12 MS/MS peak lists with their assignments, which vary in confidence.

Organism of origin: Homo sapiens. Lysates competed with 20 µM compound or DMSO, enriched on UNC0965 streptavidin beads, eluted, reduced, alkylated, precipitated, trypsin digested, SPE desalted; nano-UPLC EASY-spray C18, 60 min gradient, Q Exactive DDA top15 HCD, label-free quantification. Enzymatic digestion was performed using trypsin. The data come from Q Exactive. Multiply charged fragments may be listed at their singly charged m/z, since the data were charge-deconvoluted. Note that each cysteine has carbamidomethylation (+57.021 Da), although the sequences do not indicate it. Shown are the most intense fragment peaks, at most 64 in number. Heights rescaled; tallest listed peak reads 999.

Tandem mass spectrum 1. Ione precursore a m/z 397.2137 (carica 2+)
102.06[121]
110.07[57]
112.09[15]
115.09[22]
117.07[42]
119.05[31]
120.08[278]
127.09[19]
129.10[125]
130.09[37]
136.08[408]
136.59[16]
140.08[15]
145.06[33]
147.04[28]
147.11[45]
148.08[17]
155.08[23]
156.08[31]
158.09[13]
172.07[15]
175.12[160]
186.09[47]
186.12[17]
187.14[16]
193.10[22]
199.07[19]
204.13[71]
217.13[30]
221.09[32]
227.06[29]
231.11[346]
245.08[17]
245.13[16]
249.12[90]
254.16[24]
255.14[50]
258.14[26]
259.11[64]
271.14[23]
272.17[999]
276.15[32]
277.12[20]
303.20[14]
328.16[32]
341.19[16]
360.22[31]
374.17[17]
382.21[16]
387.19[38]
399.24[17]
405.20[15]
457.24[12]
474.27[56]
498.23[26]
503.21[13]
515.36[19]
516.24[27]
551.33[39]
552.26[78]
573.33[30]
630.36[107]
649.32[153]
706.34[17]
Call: YGVNGVGK
How sure: 0.99
Share of listed intensity explained: 25%
Organism: Homo sapiens
Order not shown by the fragments: none
Peak identities:
147.11,y1
204.13,y2
303.20,y3
360.22,y4
474.27,y5
573.33,y6
630.36,y7
221.09,b2
129.10,y1-H2O
130.09,y1-NH3
186.12,y2-H2O
457.24,y5-NH3
193.10,a2
271.14,int. GVN
328.16,int. GVNG
136.08,Imm-Y

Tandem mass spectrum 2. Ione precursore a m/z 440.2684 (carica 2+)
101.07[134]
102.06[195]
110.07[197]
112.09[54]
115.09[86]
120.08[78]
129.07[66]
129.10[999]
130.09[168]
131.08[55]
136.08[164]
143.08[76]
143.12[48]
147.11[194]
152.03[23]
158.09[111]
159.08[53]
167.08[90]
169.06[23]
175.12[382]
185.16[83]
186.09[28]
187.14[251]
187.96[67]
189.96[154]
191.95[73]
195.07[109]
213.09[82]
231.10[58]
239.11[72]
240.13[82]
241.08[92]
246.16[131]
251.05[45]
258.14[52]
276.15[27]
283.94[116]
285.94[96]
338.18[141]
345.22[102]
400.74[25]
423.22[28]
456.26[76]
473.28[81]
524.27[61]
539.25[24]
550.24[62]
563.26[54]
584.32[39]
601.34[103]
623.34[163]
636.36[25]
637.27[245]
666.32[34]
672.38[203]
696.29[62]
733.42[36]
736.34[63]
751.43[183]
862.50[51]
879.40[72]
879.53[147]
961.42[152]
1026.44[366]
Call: KKVTFEK
How sure: 0.90
Share of listed intensity explained: 31%
Organism: Homo sapiens
Order not shown by the fragments: none
Peak identities:
147.11,y1
276.15,y2
423.22,y3
524.27,y4
623.34,y5
751.43,y6
733.42,b6
129.10,y1-H2O
130.09,y1-NH3
258.14,y2-H2O
879.53,p
102.06,Imm-E
120.08,Imm-F

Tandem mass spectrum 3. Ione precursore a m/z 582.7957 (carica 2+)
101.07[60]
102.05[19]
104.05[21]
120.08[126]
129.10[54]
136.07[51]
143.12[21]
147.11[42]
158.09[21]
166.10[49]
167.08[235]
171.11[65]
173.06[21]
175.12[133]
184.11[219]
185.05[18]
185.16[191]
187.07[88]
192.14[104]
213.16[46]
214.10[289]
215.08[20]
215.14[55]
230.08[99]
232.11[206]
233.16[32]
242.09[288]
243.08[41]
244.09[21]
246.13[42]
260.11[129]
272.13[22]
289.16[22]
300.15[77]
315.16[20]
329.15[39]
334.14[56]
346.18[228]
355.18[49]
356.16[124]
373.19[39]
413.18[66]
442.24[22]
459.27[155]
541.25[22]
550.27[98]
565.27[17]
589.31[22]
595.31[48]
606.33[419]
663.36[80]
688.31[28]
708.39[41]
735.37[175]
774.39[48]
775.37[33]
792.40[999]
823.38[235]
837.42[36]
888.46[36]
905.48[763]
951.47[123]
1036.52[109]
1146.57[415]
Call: QMIGEFLGNR
How sure: 0.99
Share of listed intensity explained: 63%
Order not shown by the fragments: none
Peak identities:
175.12,y1
289.16,y2
346.18,y3
459.27,y4
606.33,y5
735.37,y6
792.40,y7
905.48,y8
1036.52,y9
260.11,b2
373.19,b3
158.09,y1-NH3
272.13,y2-NH3
329.15,y3-NH3
442.24,y4-NH3
589.31,y5-NH3
774.39,y7-H2O
775.37,y7-NH3
242.09,b2-H2O
243.08,b2-NH3
355.18,b3-H2O
356.16,b3-NH3
413.18,b4-NH3
541.25,b5-H2O
688.31,b6-H2O
101.07,a1
232.11,a2
143.12,int. IG-CO
171.11,int. IG
187.07,int. GE
300.15,int. IGE
334.14,int. GEF
102.05,Imm-E
104.05,Imm-M
120.08,Imm-F

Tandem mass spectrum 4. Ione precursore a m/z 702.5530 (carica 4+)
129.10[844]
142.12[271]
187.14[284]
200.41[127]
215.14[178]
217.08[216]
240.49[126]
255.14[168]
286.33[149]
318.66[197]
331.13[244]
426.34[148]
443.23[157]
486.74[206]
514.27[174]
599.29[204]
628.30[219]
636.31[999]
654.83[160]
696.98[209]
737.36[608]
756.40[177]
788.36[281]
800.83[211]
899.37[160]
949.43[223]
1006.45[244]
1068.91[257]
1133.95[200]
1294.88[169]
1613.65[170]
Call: ITDNVKYEEDCEDRHDGSSNGNPR
How sure: 0.60
Other possibilities: another sequence or form (0.40)
Peak identities:
443.23,y4
788.36,y8
800.83,y14++
1068.91,y18++
215.14,b2
255.14,y2-NH3
187.14,a2

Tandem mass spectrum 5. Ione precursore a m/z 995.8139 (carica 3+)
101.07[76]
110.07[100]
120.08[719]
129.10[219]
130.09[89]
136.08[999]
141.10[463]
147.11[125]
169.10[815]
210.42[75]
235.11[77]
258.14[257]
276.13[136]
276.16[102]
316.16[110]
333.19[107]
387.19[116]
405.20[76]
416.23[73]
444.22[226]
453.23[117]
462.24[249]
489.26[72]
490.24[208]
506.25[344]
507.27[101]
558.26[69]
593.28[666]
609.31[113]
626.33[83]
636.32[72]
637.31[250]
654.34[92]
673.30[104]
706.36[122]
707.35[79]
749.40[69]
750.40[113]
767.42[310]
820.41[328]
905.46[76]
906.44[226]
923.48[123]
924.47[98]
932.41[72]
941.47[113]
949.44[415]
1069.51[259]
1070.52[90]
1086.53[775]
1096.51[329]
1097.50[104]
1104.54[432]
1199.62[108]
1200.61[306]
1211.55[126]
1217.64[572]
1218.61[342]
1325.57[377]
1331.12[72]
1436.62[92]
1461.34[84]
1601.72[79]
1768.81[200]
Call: QQLHFISSYLPAFQNDFENLSTEEK
How sure: 0.99
Share of listed intensity explained: 86%
Organism: Homo sapiens
Order not shown by the fragments: Q1-H4, P11-Q14
Peak identities:
147.11,y1
276.16,y2
405.20,y3
506.25,y4
593.28,y5
706.36,y6
820.41,y7
949.44,y8
1096.51,y9
1211.55,y10
1325.57,y11
1768.81,y15
507.27,b4
654.34,b5
767.42,b6
941.47,b8
1104.54,b9
1217.64,b10
609.31,b10++
129.10,y1-H2O
130.09,y1-NH3
258.14,y2-H2O
387.19,y3-H2O
932.41,y8-NH3
1436.62,y12-NH3
489.26,b4-H2O
490.24,b4-NH3
636.32,b5-H2O
637.31,b5-NH3
749.40,b6-H2O
750.40,b6-NH3
923.48,b8-H2O
924.47,b8-NH3
462.24,b8-H2O++
1086.53,b9-H2O
1199.62,b10-H2O
1200.61,b10-NH3
101.07,a1
141.10,int. PA-CO
169.10,int. PA
276.13,int. FQ
316.16,int. PAF
444.22,int. PAFQ
673.30,int. PAFQND
110.07,Imm-H
120.08,Imm-F
136.08,Imm-Y

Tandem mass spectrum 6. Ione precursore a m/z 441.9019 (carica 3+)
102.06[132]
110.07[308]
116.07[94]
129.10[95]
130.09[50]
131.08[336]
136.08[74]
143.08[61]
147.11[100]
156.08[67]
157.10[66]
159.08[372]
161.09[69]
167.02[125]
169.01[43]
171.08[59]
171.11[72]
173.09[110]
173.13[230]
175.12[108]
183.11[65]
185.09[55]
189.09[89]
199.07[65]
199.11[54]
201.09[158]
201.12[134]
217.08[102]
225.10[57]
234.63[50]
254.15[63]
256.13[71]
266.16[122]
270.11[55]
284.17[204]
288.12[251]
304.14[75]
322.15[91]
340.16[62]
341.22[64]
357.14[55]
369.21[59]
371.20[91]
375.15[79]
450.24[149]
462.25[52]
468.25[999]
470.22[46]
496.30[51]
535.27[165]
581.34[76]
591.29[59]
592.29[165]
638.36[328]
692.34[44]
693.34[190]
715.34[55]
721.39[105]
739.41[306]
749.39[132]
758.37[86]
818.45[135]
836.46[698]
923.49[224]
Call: ISAESPTGLPSHK
How sure: 0.99
Share of listed intensity explained: 79%
Organism: Homo sapiens
Order not shown by the fragments: I1-S2, A3-E4
Peak identities:
147.11,y1
284.17,y2
371.20,y3
468.25,y4
234.63,y4++
581.34,y5
638.36,y6
739.41,y7
836.46,y8
923.49,y9
462.25,y9++
201.12,b2
129.10,y1-H2O
130.09,y1-NH3
266.16,y2-H2O
450.24,y4-H2O
721.39,y7-H2O
818.45,y8-H2O
183.11,b2-H2O
254.15,b3-H2O
470.22,b5-H2O
173.13,a2
131.08,int. SA-CO
157.10,int. SP-CO
159.08,int. SA
171.11,int. GL
173.09,int. AE-CO
185.09,int. SP
189.09,int. ES-CO
199.07,int. ES-H2O
199.11,int. PT
201.09,int. AE
217.08,int. ES
225.10,int. SH
256.13,int. PTG
270.11,int. SAE-H2O
288.12,int. SAE
304.14,int. PSH-H2O
322.15,int. PSH
369.21,int. PTGL
375.15,int. SAES
102.06,Imm-E
110.07,Imm-H

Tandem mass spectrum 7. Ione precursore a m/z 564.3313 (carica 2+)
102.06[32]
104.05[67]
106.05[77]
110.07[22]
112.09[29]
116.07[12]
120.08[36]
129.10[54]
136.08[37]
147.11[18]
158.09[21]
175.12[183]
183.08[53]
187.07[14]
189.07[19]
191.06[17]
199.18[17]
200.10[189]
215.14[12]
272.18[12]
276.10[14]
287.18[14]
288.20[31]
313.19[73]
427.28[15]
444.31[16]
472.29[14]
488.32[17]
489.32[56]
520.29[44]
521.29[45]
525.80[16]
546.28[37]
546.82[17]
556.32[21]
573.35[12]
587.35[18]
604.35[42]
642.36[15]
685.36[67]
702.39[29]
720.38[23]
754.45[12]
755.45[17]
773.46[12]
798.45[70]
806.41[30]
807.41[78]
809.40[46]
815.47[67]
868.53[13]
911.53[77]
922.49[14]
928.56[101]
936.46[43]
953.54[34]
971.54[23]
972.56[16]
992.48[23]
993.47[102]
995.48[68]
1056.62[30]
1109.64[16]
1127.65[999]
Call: AQLLEELRR
How sure: 0.99
Share of listed intensity explained: 63%
Organism: Homo sapiens
Order not shown by the fragments: L7-R8
Peak identities:
175.12,y1
444.31,y3
573.35,y4
287.18,y4++
702.39,y5
815.47,y6
928.56,y7
1056.62,y8
200.10,b2
313.19,b3
953.54,b8
158.09,y1-NH3
427.28,y3-NH3
556.32,y4-NH3
685.36,y5-NH3
798.45,y6-NH3
911.53,y7-NH3
520.29,y8-NH3++
183.08,b2-NH3
1127.65,p
102.06,Imm-E
112.09,Imm-R-NH3

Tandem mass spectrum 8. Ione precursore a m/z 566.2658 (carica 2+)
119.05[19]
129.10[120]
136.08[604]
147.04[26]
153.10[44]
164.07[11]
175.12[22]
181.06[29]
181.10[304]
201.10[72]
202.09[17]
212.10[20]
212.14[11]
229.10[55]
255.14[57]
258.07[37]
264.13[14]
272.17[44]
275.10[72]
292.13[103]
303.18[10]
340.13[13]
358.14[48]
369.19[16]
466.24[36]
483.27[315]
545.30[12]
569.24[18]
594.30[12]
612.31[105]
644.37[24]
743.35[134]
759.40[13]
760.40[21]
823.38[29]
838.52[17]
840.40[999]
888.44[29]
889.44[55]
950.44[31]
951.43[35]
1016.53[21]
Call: YQPMEPNPR
How sure: 0.99
Share of listed intensity explained: 78%
Organism: Homo sapiens
Order not shown by the fragments: Y1-Q2, P6-N7
Peak identities:
175.12,y1
272.17,y2
483.27,y4
612.31,y5
743.35,y6
840.40,y7
292.13,b2
255.14,y2-NH3
369.19,y3-NH3
466.24,y4-NH3
594.30,y5-H2O
823.38,y7-NH3
950.44,y8-H2O
951.43,y8-NH3
275.10,b2-NH3
264.13,a2
201.10,int. PM-CO
212.10,int. PN
229.10,int. PM
340.13,int. PME-H2O
358.14,int. PME
569.24,int. PMEPN
136.08,Imm-Y

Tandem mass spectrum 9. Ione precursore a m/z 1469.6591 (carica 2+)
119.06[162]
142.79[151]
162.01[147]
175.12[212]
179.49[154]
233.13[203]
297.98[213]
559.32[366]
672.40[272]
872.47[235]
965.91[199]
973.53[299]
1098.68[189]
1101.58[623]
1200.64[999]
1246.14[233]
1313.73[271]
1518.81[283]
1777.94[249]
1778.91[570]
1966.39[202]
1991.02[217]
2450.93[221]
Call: DTDDDEEEPDPYGFIVQTAEIAEIAR
How sure: 0.90
Share of listed intensity explained: 53%
Organism: Homo sapiens
Order not shown by the fragments: D1-D10, P11-F14, A19-E20, A22-A25
Peak identities:
175.12,y1
559.32,y5
672.40,y6
872.47,y8
973.53,y9
1101.58,y10
1200.64,y11
1313.73,y12
1777.94,y16

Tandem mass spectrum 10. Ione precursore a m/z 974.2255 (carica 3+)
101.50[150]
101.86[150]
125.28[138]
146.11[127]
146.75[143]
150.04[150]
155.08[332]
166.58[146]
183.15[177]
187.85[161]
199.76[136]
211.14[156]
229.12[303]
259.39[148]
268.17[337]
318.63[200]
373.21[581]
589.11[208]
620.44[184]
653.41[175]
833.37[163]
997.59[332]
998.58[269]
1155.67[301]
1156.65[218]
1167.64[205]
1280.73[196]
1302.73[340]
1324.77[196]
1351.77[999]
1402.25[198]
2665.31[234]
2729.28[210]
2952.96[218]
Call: DLAPIGIRVMTIAPGLFGTPLLTSLPEK
How sure: 0.90
Share of listed intensity explained: 44%
Organism: Homo sapiens
Order not shown by the fragments: D1-L2, A3-T11, P14-L16, G18-T19, P20-L25, P26-K28
Peak identities:
373.21,y3
997.59,y9
1155.67,y11
1302.73,y12
229.12,b2
1167.64,b11
1280.73,b12
1351.77,b13
268.17,int. PIG

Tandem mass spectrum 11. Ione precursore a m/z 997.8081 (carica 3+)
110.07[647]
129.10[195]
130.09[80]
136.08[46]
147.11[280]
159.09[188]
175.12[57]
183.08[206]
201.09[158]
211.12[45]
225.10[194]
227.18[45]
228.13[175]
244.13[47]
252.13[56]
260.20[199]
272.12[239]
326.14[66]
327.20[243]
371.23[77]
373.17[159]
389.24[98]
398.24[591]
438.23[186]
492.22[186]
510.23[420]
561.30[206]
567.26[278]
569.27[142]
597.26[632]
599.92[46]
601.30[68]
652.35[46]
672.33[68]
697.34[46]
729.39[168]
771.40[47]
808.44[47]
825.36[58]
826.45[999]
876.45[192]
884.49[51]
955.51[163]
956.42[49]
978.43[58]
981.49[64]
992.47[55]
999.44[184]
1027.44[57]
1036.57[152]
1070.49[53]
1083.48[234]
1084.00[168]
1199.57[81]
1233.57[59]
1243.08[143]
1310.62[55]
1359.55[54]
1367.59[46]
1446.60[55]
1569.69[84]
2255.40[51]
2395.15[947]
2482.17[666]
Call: (ac)-SAATHSPMMQVASGNGDRDPLPPGWEIK
How sure: 0.90
Share of listed intensity explained: 71%
Organism: Homo sapiens
Order not shown by the fragments: S1-A2, P7-M8, M9-G16, D17-D19, P20-L21, P23-W25
Peak identities:
147.11,y1
260.20,y2
389.24,y3
729.39,y6
826.45,y7
1036.57,y9
2395.15,y22
2482.17,y23
201.09,b2
272.12,b3
373.17,b4
510.23,b5
597.26,b6
825.36,b8
1569.69,b16
978.43,b19++
1083.48,b21++
129.10,y1-H2O
130.09,y1-NH3
371.23,y3-H2O
808.44,y7-H2O
183.08,b2-H2O
492.22,b5-H2O
244.13,a3
569.27,a6
225.10,int. HS
228.13,int. QV
252.13,int. PPG
326.14,int. THS
567.26,int. PPGWE
110.07,Imm-H
159.09,Imm-W

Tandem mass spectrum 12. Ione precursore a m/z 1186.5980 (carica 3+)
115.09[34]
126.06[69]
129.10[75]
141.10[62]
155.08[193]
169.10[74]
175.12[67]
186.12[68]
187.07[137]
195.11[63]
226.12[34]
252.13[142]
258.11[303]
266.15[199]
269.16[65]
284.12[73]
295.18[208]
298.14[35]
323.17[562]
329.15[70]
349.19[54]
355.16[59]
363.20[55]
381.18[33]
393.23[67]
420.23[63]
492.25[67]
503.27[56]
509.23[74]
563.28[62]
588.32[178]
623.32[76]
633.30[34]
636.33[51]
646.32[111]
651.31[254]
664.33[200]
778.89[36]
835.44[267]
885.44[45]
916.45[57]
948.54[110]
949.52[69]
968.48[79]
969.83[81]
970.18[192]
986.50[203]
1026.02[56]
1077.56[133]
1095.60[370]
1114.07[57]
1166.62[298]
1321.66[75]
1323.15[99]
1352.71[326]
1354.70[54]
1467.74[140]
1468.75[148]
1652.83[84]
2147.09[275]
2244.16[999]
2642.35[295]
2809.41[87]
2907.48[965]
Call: GEAAPGPAPPAPEATPPPASAAGKDWAFINTNIFAR
How sure: 0.90
Share of listed intensity explained: 72%
Organism: Homo sapiens
Order not shown by the fragments: G1-E2, P5-A8, P9-A11, P12-T15, P17-K24, F28-I29, N30-I33, F34-A35
Peak identities:
175.12,y1
393.23,y3
835.44,y7
1095.60,y9
1166.62,y10
1352.71,y11
1467.74,y12
2147.09,y20
2244.16,y21
2642.35,y25
2907.48,y28
187.07,b2
258.11,b3
329.15,b4
651.31,b8
916.45,b11
1114.07,y21-NH3++
633.30,b8-H2O
623.32,a8
141.10,int. AP-CO
155.08,int. PG
169.10,int. AP
186.12,int. GK
195.11,int. PP
226.12,int. APG
252.13,int. PGP
266.15,int. PAP
298.14,int. APE
323.17,int. APGP
363.20,int. PAPP
420.23,int. PGPAP
492.25,int. PPAPE
563.28,int. PPAPEA
1468.75,y12 13C